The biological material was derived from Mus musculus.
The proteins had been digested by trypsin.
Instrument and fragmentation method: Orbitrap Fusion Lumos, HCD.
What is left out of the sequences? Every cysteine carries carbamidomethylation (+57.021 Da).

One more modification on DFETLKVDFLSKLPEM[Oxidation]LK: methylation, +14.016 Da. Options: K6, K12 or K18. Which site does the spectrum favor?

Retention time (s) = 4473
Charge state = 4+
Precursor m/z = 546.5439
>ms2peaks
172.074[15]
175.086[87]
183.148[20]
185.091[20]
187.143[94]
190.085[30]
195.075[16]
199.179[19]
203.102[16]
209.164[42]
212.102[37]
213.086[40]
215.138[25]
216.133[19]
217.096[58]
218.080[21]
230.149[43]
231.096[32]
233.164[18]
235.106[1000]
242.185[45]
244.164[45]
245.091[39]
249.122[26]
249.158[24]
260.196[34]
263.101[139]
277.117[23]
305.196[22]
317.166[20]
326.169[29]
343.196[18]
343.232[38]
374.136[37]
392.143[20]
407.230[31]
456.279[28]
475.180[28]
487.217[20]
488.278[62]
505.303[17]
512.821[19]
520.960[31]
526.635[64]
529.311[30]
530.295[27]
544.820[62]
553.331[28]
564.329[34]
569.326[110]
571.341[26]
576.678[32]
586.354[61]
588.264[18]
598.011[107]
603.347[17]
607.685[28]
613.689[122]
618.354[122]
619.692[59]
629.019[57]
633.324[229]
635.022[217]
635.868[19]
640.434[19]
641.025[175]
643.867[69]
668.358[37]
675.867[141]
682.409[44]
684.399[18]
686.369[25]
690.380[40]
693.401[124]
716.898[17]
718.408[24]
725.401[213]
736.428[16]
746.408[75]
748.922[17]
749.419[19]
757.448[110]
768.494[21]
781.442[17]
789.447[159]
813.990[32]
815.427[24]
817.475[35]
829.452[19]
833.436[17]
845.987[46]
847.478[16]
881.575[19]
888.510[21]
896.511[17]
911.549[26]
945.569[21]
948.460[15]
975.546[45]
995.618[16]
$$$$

When tested against y10^2 at 618.354, y11^2 at 675.867 and y12^2 at 725.401, the placement at K12 holds and the placement at K6 does not. The modification must be on K12, not on K18, to fit y2 at 260.196, y5 at 633.324 and y6 at 746.408. K12 bears the modification, and the peptide is DFETLKVDFLSK[Methyl]LPEM[Oxidation]LK.

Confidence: 0.90
Identified fragments: 187.143 is int(TL-28); 203.102 is int(ET-28); 213.086 is int(ET-18); 215.138 is int(TL); 230.149 is int(SK[Methyl]); 231.096 is int(ET); 235.106 is a2; 242.185 is y2-18; 245.091 is b2-18; 249.122 is int(FE-28); 260.196 is y2; 263.101 is b2; 277.117 is int(FE); 317.166 is y5^2; 343.196 is int(KVD); 343.232 is y3-64; 374.136 is b3-18; 392.143 is b3; 407.230 is y3; 456.279 is y8-64^2; 475.180 is b4-18; 487.217 is int(LPEM[Oxidation]); 488.278 is y8^2; 512.821 is y9-64^2; 526.635 is y13^3; 544.820 is y9^2; 564.329 is y14^3; 569.326 is y5-64; 586.354 is y10-64^2; 588.264 is b5-18; 598.011 is y15^3; 618.354 is y10^2; 633.324 is y5; 641.025 is y16^3; 643.867 is y11-64^2; 675.867 is y11^2; 682.409 is y6-64; 693.401 is y12-64^2; 725.401 is y12^2; 746.408 is y6; 757.448 is y13-64^2; 789.447 is y13^2; 813.990 is y14-64^2; 815.427 is b7-18; 833.436 is b7; 845.987 is y14^2; 888.510 is y7; 896.511 is y15^2; 911.549 is y8-64; 948.460 is b8; 975.546 is y8